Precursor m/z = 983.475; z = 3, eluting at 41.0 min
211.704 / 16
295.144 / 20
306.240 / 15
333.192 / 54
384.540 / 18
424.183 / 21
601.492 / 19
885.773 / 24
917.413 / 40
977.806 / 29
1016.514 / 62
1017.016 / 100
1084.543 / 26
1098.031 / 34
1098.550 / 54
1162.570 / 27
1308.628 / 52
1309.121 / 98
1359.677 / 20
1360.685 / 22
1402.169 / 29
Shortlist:
#1 FFESDKYPTIDFVSTAIRPNGDDWK (good, 90%)
PTMs: none
Chemical formula: C136H194N32O42
Calculated monoisotopic mass: 2947.4028 Da
Explained intensity: 71%
Bond coverage: 6 of 24
Protein match: Protein YceI (yceI, A0A0D8FS63)
Position in protein: 84-108
Organism: Ferrimicrobium acidiphilum
Residues whose order the peaks leave open: S4-K6, P8-V13, S14-D23, W24-K25
Fragment assignments: {"333.192": "y_2+", "1359.677": "y_12+", "1016.514": "y_18++", "1098.031": "y_19++", "295.144": "b_2+", "424.183": "b_3+", "917.413": "b_7+", "1308.628": "b_23++", "977.806": "p-NH3+++", "1017.016": "y_18++ iso1", "1309.121": "b_23++ iso1", "1360.685": "y_12+ iso1"}

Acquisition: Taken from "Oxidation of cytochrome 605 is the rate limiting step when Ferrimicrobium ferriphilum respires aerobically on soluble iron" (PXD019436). Material from Ferrimicrobium acidiphilum DSM 19497 was analysed. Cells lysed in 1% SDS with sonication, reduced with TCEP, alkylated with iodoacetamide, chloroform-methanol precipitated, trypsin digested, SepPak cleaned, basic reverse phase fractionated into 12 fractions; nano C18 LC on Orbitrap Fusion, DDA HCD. Sample details: strain: DSM 19497; material: cells. Proteolysis was carried out with trypsin. Peptides were fragmented with HCD and the spectra were recorded on Orbitrap Fusion.